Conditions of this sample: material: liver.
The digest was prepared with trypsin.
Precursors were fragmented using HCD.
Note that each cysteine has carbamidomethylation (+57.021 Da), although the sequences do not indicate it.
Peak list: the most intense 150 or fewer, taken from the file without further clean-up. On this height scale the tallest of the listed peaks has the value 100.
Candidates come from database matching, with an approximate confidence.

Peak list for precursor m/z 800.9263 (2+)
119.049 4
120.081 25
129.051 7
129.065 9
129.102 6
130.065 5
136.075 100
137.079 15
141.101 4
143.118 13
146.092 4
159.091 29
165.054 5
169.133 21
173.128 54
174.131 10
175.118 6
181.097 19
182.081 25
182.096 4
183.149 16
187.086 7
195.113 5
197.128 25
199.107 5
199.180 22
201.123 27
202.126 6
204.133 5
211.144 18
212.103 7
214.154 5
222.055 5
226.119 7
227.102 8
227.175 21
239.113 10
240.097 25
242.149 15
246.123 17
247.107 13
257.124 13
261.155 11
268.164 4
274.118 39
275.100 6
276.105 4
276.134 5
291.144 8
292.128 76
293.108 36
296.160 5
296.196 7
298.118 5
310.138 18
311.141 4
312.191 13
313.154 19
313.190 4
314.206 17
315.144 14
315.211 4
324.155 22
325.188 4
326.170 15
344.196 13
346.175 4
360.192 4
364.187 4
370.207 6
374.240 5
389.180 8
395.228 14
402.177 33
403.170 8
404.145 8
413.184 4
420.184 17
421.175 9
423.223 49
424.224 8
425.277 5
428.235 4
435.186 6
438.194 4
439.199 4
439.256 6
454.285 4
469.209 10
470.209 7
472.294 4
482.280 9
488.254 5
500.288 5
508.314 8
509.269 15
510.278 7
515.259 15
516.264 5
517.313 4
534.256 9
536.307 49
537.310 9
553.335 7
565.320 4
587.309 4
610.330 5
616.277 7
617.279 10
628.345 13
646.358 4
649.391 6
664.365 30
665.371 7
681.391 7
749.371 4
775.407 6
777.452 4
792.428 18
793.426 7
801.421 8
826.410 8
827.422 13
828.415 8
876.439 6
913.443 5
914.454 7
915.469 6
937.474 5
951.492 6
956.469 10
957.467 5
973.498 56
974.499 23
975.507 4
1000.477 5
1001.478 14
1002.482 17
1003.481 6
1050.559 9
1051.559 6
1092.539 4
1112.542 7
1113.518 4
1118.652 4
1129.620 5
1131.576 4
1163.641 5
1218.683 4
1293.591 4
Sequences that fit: {"IISWQPPEVIQQY": "99%"}
Calculated monoisotopic mass: 1599.8297 Da
Error: +5.2 ppm
Intensity explained: 44%
Cleavages seen: 10 of 12
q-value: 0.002
Measured neutral mass: 1599.838 Da
Stretches of unproven order: P7-E8
Fragment annotation: {"136.08": "imm. Y", "292.13": "y2-H2O", "973.50": "y8", "423.22": "internal PPEV", "536.31": "internal PPEVI", "402.18": "internal SWQ", "664.37": "internal PPEVIQ", "159.09": "imm. W", "182.08": "y1", "974.50": "y8 M+1", "199.18": "a2", "324.16": "internal PPE", "227.18": "b2", "310.14": "y2", "420.18": "y3-H2O", "314.21": "b3", "515.26": "internal ISWQ", "137.08": "imm. Y M+1", "326.17": "internal PEV", "628.35": "b5", "956.47": "y8-NH3", "1050.56": "b9", "537.31": "internal PPEVI M+1", "534.26": "y4-NH3", "482.28": "b4-H2O", "424.22": "internal PPEV M+1", "665.37": "internal PPEVIQ M+1", "296.20": "b3-H2O", "1051.56": "b9 M+1", "951.49": "b8", "370.21": "internal IQQ", "439.26": "internal PEVI", "876.44": "y7", "957.47": "y8-NH3 M+1", "1163.64": "b10", "610.33": "b5-H2O", "516.26": "internal ISWQ M+1", "500.29": "b4", "315.21": "b3 M+1", "311.14": "y2 M+1", "975.51": "y8 M+2", "438.19": "y3", "472.29": "a4"}